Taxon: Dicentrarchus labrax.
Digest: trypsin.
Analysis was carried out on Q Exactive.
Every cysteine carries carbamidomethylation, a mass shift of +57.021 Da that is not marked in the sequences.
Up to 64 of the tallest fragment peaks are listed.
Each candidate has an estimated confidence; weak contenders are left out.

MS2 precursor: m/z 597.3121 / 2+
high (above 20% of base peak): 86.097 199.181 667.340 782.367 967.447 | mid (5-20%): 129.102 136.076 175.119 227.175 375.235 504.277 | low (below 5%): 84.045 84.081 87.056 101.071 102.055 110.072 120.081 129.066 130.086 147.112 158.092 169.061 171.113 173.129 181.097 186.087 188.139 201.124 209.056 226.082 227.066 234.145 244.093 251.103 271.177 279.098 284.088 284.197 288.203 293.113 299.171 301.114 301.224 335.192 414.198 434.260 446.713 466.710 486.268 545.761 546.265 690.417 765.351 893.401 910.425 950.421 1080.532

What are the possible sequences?
LLGQDYESLR
Probability correct: 0.99

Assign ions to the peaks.
84.045 (immonium E-H2O) | 86.097 (immonium L/I) | 101.071 (immonium Q) | 102.055 (immonium E) | 136.076 (immonium Y) | 158.092 (y1-NH3+) | 171.113 (int LG) | 173.129 (int SL-CO) | 175.119 (y1+) | 186.087 (int GQ) | 199.181 (a2+) | 201.124 (int SL) | 227.175 (b2+) | 244.093 (int QD) | 251.103 (int DY-CO) | 271.177 (y2-NH3+) | 279.098 (int DY) | 284.197 (b3+) | 288.203 (y2+) | 293.113 (int YE) | 299.171 (int LGQ) | 301.114 (int GQD) | 375.235 (y3+) | 414.198 (int LGQD) | 446.713 (y7-H2O++) | 486.268 (y4-H2O+) | 504.277 (y4+) | 667.340 (y5+) | 782.367 (y6+) | 893.401 (y7-NH3+) | 910.425 (y7+) | 950.421 (y8-NH3+) | 967.447 (y8+) | 1080.532 (y9+)

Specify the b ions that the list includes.
b2 and b3.

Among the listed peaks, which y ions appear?
y1, y2, y3, y4, y5, y6, y7, y8 and y9.

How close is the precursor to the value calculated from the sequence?
That is an error of +0.7 ppm, since the calculated m/z is 597.3117.